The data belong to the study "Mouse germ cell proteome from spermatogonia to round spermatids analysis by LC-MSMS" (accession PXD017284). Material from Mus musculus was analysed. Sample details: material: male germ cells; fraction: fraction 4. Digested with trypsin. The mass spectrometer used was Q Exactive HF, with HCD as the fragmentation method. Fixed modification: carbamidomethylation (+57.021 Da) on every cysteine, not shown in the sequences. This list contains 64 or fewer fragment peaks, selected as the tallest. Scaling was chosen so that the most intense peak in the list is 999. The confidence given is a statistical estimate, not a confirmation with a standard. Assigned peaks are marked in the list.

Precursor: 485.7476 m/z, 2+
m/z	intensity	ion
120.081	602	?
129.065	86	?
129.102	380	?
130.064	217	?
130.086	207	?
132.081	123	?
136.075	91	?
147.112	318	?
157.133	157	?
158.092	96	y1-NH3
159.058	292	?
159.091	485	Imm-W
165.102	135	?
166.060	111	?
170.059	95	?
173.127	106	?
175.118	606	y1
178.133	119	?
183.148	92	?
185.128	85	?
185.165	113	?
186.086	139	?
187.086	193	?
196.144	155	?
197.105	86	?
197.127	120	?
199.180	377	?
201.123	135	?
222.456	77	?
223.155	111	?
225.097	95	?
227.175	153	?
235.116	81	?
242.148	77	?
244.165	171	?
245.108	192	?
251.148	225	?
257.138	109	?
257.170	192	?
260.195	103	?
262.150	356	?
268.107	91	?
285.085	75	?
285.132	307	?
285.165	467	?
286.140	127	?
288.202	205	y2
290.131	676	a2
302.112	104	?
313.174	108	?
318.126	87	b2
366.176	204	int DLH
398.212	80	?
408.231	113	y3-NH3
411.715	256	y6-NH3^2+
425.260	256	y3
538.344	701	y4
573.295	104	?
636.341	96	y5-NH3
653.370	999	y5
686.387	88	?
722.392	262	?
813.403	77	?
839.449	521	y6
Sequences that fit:
* MWDLHLR	high
Mods: none
Molecular formula: C44H67N13O10S
Calculated monoisotopic mass: 969.4855 Da
Share of listed intensity explained: 39%
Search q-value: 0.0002